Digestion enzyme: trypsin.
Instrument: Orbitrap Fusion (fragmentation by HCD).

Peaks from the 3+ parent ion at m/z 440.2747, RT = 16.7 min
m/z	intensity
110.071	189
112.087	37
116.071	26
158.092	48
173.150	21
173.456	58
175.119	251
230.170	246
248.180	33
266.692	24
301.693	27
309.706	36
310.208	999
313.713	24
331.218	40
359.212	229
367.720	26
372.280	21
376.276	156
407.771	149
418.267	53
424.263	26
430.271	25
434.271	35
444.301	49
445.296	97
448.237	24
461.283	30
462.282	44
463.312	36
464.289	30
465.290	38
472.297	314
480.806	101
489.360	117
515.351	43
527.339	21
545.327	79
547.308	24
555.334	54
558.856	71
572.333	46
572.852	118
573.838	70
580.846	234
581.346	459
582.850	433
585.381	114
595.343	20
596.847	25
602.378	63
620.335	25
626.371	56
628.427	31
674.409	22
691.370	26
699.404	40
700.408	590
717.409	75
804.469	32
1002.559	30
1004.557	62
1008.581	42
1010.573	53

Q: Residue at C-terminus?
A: Arginine (R)

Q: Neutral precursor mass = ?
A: The expression (m/z − 1.00728) × 3 evaluates to 1317.802 Da.

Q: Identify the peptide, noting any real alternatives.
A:
#1 (tmt)-EILDSK(tmt)R	confident

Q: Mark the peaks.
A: 112.09 [R-NH3 immonium] | 158.09 [y(1)-NH3] | 175.12 [y(1)] | 230.17 [cleaved tag] | 266.69 [y(2)++] | 301.69 [y(3)-NH3++] | 310.21 [y(3)++] | 331.22 [a(1)] | 359.21 [b(1)] | 367.72 [y(4)++] | 424.26 [y(5)++] | 434.27 [prec-H2O+++] | 444.30 [a(2)] | 445.30 [int. SK(tmt)] | 472.30 [b(2)] | 480.81 [y(6)++] | 515.35 [y(2)-NH3] | 572.85 [b(6)++] | 585.38 [b(3)] | 602.38 [y(3)-NH3] | 700.41 [b(4)] | 717.41 [y(4)-NH3]

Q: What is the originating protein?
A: 5'(3')-deoxyribonucleotidase, cytosolic type (NT5C, Q8TCD5), residues 189 to 195.

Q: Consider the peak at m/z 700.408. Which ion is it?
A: The peak at m/z 700.408 belongs to b(4), i.e. the first 4 residues (EILD), charge 1+.